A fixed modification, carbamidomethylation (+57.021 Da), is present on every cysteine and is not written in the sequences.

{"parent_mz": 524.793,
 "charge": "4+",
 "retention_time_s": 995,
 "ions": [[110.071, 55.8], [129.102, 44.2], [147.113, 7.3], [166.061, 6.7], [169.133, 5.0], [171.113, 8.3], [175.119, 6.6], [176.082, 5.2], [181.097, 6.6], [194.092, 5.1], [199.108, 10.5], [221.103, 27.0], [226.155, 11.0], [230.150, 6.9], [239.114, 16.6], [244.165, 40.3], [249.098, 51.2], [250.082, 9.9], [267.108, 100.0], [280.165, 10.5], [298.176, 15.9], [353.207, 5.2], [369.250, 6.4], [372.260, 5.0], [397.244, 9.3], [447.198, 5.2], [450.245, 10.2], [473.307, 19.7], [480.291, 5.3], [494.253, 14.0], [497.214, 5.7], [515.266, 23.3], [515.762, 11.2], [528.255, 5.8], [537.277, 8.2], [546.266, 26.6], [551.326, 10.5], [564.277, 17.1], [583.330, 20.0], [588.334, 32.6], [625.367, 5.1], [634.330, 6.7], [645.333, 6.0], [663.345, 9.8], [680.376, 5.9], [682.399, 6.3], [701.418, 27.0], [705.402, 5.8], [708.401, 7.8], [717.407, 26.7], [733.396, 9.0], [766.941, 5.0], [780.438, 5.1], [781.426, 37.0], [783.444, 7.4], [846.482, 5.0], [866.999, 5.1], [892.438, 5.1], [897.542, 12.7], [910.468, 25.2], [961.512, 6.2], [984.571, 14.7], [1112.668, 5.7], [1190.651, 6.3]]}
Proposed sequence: EHPTVVPSHKSPVLDTKPK - very high, 99%
Calculated mass: 2095.1426 Da | Share of listed intensity explained: 69% | Bond coverage: 14 of 18 | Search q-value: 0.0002
Labelled peaks:
| m/z | ion |
|---|---|
| 110.071 | immonium H |
| 129.102 | y1-18 |
| 147.113 | y1 |
| 171.113 | internal PT-28 |
| 181.097 | internal PT-18 |
| 199.108 | internal PT |
| 226.155 | y2-18 |
| 230.150 | internal TK |
| 239.114 | a2 |
| 244.165 | y2 |
| 249.098 | b2-18 |
| 267.108 | b2 |
| 280.165 | internal PTV-18 |
| 298.176 | internal PTV |
| 372.260 | y3 |
| 397.244 | internal PTVV |
| 447.198 | b4-18 |
| 450.245 | internal PSHK |
| 473.307 | y4 |
| 537.277 | internal PSHKS |
| 546.266 | b5-18 |
| 564.277 | b5 |
| 588.334 | y5 |
| 625.367 | y11^2 |
| 634.330 | internal PSHKSP |
| 645.333 | b6-18 |
| 663.345 | b6 |
| 701.418 | y6 |
| 708.401 | y13-18^2 |
| 717.407 | y13^2 |
| 766.941 | y14^2 |
| 866.999 | y16^2 |
| 897.542 | y8 |
| 984.571 | y9 |
| 1112.668 | y10 |

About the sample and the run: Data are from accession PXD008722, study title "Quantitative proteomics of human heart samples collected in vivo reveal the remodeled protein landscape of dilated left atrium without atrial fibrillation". Taxon: Homo sapiens. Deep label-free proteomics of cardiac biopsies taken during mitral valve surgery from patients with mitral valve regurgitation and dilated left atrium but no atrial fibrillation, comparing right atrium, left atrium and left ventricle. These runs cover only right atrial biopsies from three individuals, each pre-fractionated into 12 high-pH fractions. Conditions of this sample: material: right atrium biopsy; clinical group: mitral valve regurgitation; fraction: 1. Digestion enzyme: trypsin. Peptides were fragmented with HCD and the spectra were recorded on Q Exactive.